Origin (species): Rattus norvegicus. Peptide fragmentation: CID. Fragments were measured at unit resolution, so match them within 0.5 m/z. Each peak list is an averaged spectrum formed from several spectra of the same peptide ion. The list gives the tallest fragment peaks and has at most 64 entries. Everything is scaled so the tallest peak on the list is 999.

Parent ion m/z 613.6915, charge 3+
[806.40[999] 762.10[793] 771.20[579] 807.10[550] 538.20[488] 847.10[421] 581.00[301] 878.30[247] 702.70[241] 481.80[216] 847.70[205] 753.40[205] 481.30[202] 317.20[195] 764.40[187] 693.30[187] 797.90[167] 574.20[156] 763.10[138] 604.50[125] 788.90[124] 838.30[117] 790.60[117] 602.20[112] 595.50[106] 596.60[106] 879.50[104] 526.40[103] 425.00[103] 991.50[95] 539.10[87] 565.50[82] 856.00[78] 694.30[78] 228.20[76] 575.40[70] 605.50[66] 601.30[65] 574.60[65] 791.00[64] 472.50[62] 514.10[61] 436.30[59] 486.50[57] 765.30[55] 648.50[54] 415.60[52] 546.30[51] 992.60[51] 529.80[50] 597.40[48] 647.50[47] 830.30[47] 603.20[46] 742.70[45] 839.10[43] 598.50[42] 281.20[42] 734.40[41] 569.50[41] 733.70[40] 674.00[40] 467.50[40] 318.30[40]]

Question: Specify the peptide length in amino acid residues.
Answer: Number of residues: 17.

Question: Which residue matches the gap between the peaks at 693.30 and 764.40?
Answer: The spacing of 71.10 matches alanine (A), whose residue mass is 71.04.

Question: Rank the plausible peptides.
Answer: VKAHGKKVINAFNDGLK, 99%

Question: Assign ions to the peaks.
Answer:
- 317.20: y3+
- 546.30: y5+
- 693.30: y6+
- 764.40: y7+
- 878.30: y8+
- 991.50: y9+
- 674.00: y12++
- 702.70: y13++
- 771.20: y14++
- 806.40: y15++
- 581.00: y16+++
- 228.20: b2+
- 436.30: b4+
- 425.00: b8++
- 481.80: b9++
- 574.20: b11++
- 647.50: b12++
- 762.10: b14++
- 790.60: b15++
- 847.10: b16++
- 281.20: b3-H2O+
- 538.20: b10++ or y15+++
- 694.30: y6+ isotope
- 765.30: y7+ isotope
- 992.60: y9+ isotope

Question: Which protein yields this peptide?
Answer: Hemoglobin subunit beta-2 (P11517), residues 61 to 77; the same sequence is also encoded elsewhere (other genes: 1).

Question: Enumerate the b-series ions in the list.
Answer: b2, b4, b8, b9, b11, b12, b14, b15 and b16.